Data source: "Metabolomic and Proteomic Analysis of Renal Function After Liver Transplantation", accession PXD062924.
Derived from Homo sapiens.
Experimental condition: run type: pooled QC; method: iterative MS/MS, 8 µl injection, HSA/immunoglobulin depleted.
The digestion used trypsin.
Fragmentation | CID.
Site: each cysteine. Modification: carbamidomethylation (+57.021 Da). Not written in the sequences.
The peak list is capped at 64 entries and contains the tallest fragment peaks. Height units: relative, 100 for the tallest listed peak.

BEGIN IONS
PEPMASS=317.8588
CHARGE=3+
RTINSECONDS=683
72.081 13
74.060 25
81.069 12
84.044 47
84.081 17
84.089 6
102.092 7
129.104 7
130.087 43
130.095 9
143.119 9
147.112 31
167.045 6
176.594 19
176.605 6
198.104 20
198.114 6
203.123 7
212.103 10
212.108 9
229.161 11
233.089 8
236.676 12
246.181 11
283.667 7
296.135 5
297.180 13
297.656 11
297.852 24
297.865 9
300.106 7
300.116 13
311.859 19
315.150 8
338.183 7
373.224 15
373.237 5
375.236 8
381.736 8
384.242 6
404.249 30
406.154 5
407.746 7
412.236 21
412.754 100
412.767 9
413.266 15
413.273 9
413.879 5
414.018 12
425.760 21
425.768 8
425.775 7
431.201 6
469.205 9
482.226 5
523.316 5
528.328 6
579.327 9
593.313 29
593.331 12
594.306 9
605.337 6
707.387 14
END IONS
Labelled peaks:
* 72.081 = imm(V)
* 74.060 = y1^2
* 84.081 = imm(K-17)
* 129.104 = y1-18
* 130.087 = y1-17
* 147.112 = y1
* 212.103 = b4^2
* 236.676 = y4^2
* 246.181 = y2
* 296.135 = internal-GTH
* 311.859 = prec-18^3
* 375.236 = y7-18^2
* 384.242 = y7^2
* 412.754 = y8^2
* 593.313 = b6
Suggested sequence: [+26.0157]-TGTHGLLVK
Match probability: 0.80
Other candidates: -
Precursor neutral mass: 950.555 Da